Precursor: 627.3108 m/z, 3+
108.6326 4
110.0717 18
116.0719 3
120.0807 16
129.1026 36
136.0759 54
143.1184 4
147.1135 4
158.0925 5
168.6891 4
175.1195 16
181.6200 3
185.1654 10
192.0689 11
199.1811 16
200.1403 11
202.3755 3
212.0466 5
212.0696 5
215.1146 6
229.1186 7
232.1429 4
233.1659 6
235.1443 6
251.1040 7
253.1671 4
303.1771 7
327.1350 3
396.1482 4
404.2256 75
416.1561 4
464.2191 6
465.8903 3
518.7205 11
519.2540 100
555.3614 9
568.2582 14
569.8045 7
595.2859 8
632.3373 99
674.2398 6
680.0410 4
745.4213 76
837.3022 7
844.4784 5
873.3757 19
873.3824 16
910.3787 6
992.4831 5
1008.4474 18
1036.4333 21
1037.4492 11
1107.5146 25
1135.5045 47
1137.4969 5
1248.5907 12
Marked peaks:
ion	m/z
y5	519.25
y6	632.34
y7	745.42
y4	404.23
imm(Y)	136.08
b9	1135.50
a9	1107.51
b8	1036.43
b7	873.38
imm(H)	110.07
a8	1008.45
y1	175.12
b9^2	568.26
b10	1248.59
b2	200.14
b8^2	518.72
b5	595.29
internal LD	229.12
y3	303.18
y2-17	215.11
y1-17	158.09
y8	844.48
y2	232.14
internal HYD	416.16
Sequence: AKEEHYDYVILDTAGR - near certain, 98%
Modifications: none; Chemical formula: C83H126N22O28; Calculated mass: 1878.9112 Da; Intensity explained: 73%; Bonds covered: 11 of 15; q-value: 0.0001; Protein match: Signal recognition particle protein (ffh, P37105); Position in protein: 180-195; Species: Bacillus subtilis; Order not shown by the fragments: A1-K2, E3-H5, Y6-D7

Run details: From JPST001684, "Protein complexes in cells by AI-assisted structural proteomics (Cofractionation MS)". The sample was obtained from Bacillus subtilis subsp. subtilis str. 168. Experimental condition: strain: 168. Protease: trypsin. These spectra were measured on Q Exactive.